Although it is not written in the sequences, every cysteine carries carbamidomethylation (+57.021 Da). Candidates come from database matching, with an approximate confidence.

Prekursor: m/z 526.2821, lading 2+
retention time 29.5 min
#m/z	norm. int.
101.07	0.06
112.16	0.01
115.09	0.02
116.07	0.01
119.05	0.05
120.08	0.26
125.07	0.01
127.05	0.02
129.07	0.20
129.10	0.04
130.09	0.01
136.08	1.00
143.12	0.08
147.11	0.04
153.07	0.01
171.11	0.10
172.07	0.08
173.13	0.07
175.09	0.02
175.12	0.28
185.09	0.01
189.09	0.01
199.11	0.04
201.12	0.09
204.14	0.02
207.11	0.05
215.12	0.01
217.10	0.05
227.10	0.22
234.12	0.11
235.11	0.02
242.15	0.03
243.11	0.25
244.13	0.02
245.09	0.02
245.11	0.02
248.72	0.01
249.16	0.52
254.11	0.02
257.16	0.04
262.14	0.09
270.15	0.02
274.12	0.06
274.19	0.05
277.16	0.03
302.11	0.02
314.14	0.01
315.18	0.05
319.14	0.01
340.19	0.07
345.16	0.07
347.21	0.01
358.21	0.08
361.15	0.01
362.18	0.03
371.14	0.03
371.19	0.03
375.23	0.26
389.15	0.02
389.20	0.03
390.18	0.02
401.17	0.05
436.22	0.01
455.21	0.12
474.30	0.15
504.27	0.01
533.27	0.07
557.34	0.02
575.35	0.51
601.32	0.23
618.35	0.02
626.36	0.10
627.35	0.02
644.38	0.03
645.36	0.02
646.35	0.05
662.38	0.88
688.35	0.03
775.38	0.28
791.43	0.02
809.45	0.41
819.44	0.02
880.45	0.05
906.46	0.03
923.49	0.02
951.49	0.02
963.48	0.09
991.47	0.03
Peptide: AGNFSTVTVR
Probability: 99%
PTMs: none
Calculated monoisotopic mass: 1050.5458 Da
Precursor mass error: +3.6 ppm
Cleavages seen: 8 of 9
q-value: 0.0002
Source protein: RND family efflux transporter MFP subunit (TPE_0413, S6A7Y8)
Measured neutral mass: 1050.550 Da
Stretches of unproven order: A1-G2
Peak assignments: 175.12 = y1; 274.19 = y2; 375.23 = y3; 474.30 = y4; 575.35 = y5; 662.38 = y6; 809.45 = y7; 923.49 = y8; 129.07 = b2; 243.11 = b3; 390.18 = b4; 257.16 = y2-NH3; 358.21 = y3-NH3; 557.34 = y5-H2O; 644.38 = y6-H2O; 645.36 = y6-NH3; 906.46 = y8-NH3; 101.07 = a2; 215.12 = a3; 362.18 = a4; 172.07 = internal GN; 173.13 = internal TV-CO; 189.09 = internal ST; 201.12 = internal TV; 207.11 = internal FS-CO; 217.10 = internal FS-H2O; 235.11 = internal FS; 319.14 = internal GNF; 389.20 = internal STVT; 120.08 = imm. F

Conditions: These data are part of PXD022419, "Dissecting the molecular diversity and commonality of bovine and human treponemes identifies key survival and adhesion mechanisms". Sample details: organism: Treponema pedis; material: cell pellet. The peptides result from digestion with trypsin. Data acquired on Q Exactive.